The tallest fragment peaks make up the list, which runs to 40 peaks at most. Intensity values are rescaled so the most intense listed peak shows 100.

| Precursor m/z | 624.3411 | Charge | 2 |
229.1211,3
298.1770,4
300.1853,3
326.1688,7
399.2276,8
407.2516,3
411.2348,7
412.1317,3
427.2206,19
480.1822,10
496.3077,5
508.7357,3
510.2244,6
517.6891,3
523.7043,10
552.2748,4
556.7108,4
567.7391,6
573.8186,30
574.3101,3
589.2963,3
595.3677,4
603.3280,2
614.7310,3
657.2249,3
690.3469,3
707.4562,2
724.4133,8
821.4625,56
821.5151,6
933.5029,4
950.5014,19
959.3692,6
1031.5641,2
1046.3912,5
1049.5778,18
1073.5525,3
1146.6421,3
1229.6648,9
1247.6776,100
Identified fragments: 229.1211: VE internal | 298.1770: b3 | 399.2276: a4 | 407.2516: y3-H2O | 411.2348: y7 2+ | 427.2206: b4 | 496.3077: y4 | 573.8186: y10 2+ | 595.3677: y5 | 724.4133: y6 | 821.4625: y7 | 950.5014: y8 | 1031.5641: y9-H2O | 1049.5778: y9 | 1073.5525: b10 | 1146.6421: y10 | 1247.6776: parent
Best hit: TPVEPEVAIHR
How sure: 99%
PTMs: none
Share of listed intensity explained: 73%
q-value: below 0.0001
From protein: Small ribosomal subunit protein uS10 (RPS20, P60866)
Measured neutral mass: 1246.668 Da
Order taken from the database: A8-H10

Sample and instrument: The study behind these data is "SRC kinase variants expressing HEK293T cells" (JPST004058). Source species: Homo sapiens. Recorded for this sample: strain: HEK293T; material: cell lysate; extract: TiO2 phosphopeptide enrichment. Digestion protease: trypsin.